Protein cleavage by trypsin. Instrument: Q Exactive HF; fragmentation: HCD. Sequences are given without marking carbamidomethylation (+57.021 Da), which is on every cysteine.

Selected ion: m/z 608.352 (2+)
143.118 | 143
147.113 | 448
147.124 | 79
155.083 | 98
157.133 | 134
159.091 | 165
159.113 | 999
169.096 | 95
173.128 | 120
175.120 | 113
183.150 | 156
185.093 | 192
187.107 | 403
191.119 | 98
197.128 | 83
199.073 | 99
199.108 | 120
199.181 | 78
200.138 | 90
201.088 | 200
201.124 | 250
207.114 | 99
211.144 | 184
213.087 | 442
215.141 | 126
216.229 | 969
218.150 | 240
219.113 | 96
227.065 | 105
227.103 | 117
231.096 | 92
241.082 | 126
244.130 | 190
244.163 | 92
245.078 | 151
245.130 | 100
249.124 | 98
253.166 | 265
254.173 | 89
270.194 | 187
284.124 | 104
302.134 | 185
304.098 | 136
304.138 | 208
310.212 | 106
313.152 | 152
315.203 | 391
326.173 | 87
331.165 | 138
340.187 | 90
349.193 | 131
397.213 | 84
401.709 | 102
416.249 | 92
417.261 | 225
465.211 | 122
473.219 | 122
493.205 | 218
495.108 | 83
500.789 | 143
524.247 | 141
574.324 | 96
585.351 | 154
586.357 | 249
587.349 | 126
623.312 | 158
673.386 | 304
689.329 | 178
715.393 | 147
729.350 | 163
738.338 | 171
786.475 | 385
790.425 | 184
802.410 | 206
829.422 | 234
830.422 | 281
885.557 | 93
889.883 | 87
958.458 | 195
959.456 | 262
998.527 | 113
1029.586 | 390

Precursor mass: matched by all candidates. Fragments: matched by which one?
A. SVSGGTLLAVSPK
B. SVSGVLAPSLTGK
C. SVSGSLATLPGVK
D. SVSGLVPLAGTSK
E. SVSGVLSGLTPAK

Chosen: E (SVSGVLSGLTPAK).

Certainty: 99%
Peaks accounted for: 147.113 [y1] | 218.150 [y2] | 315.203 [y3] | 416.249 [y4] | 586.357 [y6] | 673.386 [y7] | 786.475 [y8] | 885.557 [y9] | 1029.586 [y11] | 187.107 [b2] | 331.165 [b4] | 200.138 [y2-H2O] | 201.124 [y2-NH3] | 169.096 [b2-H2O] | 313.152 [b4-H2O] | 159.113 [a2] | 244.130 [internal VSG]
Probably co-isolated: LRFPAEDEFPDLSGHNNHMAK [z=4] - 270.194 [b2] | 349.193 [y3] | 417.261 [b3] | 585.351 [b5] | 829.422 [b7] | 958.458 [b8]